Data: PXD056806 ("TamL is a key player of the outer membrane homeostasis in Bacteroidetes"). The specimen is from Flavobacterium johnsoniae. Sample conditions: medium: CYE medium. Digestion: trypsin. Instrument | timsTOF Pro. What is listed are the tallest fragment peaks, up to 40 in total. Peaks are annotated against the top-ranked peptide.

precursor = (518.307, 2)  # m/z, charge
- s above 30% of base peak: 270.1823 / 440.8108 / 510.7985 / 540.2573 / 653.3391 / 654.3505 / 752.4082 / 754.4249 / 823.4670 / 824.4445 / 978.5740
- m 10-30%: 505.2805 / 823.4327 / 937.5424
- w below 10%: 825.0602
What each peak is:
y4+	540.2573
y5+ +L	653.3391
y6+ +V	752.4082
Plausible peptides:
* VLAVLAMYR, strong
Modifications: none | Share of listed intensity explained: 29% | Bond coverage: 3 of 8 | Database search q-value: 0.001 | Precursor neutral mass: 1034.599 Da